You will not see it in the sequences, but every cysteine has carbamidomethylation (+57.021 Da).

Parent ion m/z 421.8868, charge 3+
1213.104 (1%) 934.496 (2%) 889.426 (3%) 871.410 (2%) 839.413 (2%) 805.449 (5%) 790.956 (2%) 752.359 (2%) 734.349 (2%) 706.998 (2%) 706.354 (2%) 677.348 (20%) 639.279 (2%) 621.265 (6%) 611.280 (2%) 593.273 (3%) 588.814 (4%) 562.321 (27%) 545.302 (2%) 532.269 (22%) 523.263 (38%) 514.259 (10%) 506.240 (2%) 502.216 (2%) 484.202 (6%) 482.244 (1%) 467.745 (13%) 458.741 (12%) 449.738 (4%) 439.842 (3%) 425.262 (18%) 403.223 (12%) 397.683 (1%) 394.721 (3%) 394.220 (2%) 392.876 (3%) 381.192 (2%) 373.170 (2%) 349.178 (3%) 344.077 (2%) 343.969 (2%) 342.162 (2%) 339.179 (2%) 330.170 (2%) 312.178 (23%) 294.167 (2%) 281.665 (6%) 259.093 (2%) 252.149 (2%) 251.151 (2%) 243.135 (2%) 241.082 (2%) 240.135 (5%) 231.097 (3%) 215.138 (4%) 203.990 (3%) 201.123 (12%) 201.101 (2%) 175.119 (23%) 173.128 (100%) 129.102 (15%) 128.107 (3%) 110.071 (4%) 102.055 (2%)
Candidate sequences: {"SLEEKDHIHR": 0.99}
Monoisotopic mass: 1262.6367 Da | Cleavages seen: 9 of 9 | Precursor neutral mass: 1262.639 Da
Explained peaks: 173.128 = a2, 523.263 = y8-H2O++, 562.321 = y4, 175.119 = y1, 312.178 = y2, 532.269 = y8++, 677.348 = y5, 425.262 = y3, 467.745 = y7++, 403.223 = y6++, 458.741 = y7-H2O++, 201.123 = b2, 281.665 = y4++, 805.449 = y6, 588.814 = y9++, 110.071 = H immonium, 215.138 = internal LE-CO, 231.097 = internal EE-CO, 392.876 = y9+++, 394.220 = y6-H2O++, 241.082 = internal EE-H2O, 102.055 = E immonium, 243.135 = internal LE, 934.496 = y7, 294.167 = y2-H2O, 339.179 = y5++, 251.151 = internal HI, 259.093 = internal EE, 330.170 = b3, 502.216 = internal EEKD, 373.170 = internal EKD, 545.302 = y4-NH3

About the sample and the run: Sample details: run type: standard. Fragmentation = HCD. No biological sample was used; the peptides were synthesised.